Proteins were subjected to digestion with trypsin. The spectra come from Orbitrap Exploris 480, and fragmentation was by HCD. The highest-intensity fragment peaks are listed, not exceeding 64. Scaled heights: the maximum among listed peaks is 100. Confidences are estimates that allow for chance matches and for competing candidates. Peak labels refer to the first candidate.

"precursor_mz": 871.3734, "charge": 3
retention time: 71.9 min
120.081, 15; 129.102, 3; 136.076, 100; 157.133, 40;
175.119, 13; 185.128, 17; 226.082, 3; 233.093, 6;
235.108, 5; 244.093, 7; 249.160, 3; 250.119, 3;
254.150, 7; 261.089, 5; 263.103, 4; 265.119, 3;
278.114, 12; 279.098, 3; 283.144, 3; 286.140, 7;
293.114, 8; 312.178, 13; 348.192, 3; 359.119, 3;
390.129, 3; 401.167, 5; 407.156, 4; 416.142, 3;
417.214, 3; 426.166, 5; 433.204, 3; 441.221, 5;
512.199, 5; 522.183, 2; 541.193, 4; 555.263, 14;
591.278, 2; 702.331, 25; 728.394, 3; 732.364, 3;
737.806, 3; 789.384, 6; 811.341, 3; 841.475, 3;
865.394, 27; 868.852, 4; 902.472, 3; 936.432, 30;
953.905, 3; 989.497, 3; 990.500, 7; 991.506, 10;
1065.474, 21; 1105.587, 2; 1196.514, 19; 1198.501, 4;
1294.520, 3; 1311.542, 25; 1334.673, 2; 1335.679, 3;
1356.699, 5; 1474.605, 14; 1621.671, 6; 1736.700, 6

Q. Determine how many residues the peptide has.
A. Number of residues: 21.

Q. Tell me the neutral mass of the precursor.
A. The neutral mass is 2611.098 Da, from (m/z − 1.00728) × 3.

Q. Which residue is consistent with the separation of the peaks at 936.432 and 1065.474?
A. The residue matching the gap of 129.042 is glutamate (E), residue mass 129.043.

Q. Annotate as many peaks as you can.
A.
175.119 → y(1) +R
312.178 → y(2) +H
441.221 → y(3) +E
555.263 → y(4) +N
702.331 → y(5) +F
865.394 → y(6) +Y
433.204 → y(6)^2+
936.432 → y(7) +A
1065.474 → y(8) +E
1196.514 → y(9) +M
1311.542 → y(10) +D
1474.605 → y(11) +Y
737.806 → y(11)^2+
1621.671 → y(12) +F
811.341 → y(12)^2+
1736.700 → y(13) +D
868.852 → y(13)^2+
953.905 → y(15)^2+ +GL
185.128 → b(2) +AL
348.192 → b(3) +Y
591.278 → b(5) +NE
1294.520 → y(10)-NH3
157.133 → a(2)
226.082 → int NE-H2O
235.108 → int AY
244.093 → int NE
250.119 → int YN-CO
261.089 → int ME
263.103 → int DF
278.114 → int YN
279.098 → int YD
286.140 → int DGL
359.119 → int NED
401.167 → int DGLD
407.156 → int YNE
416.142 → int NEDG
426.166 → int DFY
522.183 → int YNED
541.193 → int DFYD
120.081 → Imm-F
136.076 → Imm-Y

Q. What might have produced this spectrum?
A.
1. ALYNEDGLDFYDMEAYFNEHR (very high, 99%)

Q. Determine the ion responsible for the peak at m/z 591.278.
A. mz=591.278; ion=b(5); description=the first 5 residues (ALYNE), charge 1+

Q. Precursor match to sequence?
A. The expected m/z is 871.3727, making the error +0.8 ppm.

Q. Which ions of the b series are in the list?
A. b2, b3 and b5.

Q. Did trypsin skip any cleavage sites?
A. No missed sites.